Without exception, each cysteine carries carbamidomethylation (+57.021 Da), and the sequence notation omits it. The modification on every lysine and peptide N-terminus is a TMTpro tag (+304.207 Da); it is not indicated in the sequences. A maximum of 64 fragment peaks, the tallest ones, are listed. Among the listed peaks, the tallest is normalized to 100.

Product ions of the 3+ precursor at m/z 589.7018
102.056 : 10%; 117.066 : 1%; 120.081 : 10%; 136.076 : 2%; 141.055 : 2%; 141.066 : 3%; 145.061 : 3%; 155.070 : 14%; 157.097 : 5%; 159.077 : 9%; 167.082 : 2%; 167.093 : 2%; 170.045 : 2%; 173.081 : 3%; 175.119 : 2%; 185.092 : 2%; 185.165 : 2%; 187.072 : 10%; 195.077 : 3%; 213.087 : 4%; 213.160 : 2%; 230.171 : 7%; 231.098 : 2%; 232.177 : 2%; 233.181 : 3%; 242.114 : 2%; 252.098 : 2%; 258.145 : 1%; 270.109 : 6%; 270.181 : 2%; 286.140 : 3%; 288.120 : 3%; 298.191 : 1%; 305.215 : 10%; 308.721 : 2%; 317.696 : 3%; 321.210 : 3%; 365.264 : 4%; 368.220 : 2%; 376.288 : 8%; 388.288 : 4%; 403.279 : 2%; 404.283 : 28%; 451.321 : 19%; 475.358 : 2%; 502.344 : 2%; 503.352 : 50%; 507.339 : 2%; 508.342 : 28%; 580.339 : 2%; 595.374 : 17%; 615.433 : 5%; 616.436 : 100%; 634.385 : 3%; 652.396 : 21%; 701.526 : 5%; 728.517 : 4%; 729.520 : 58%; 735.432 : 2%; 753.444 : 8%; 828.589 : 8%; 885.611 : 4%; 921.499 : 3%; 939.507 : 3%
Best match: VVLIVGETGSGK, 0.99
Modifications: only the fixed ones
Elemental formula: C67[13C]14H141N15[15N]4O23
Calculated mass: 1766.0799 Da
Backbone bonds with an ion: 11 of 11
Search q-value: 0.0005
Residues the ladder does not order: none
Fragment assignments: 616.436 [b_3], 729.520 [b_4], 503.352 [b_2], 508.342 [y_2], 404.283 [b_1], 652.396 [y_4], 451.321 [y_1], 595.374 [y_3], 102.056 [Imm-E], 305.215 [tag ion], 187.072 [int GE], 159.077 [int TG], 376.288 [a_1], 828.589 [b_5], 753.444 [y_5], 270.109 [int GET-H2O], 157.097 [int VG], 701.526 [a_4], 885.611 [b_6], 213.087 [int ET-H2O], 939.507 [y_7], 288.120 [int GET], 145.061 [int GS], 141.066 [int TG-H2O], 317.696 [y_4-H2O 2+], 286.140 [int VGE], 634.385 [y_4-H2O], 921.499 [y_7-H2O], 368.220 [y_5-H2O 2+], 213.160 [int VL], 185.165 [int VL-CO], 231.098 [int ET], 475.358 [a_2], 270.181 [int IVG], 735.432 [y_5-H2O], 117.066 [int GS-CO], 298.191 [y_3 2+]

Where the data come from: The sample is from Homo sapiens. Time-resolved IMPRINTS-CETSA was used to profile changes in protein thermal stability and abundance in HEK293 cells treated with urolithin. Cells from three biological replicates treated with DMSO or urolithin for 30 min, 2 h, 6 h and 12 h were heated and multiplexed with TMT16 labels, and each multiplex was fractionated before LC-MS. The enzyme used for digestion was trypsin. The fragmentation method was HCD, and the measurements were made on Q Exactive.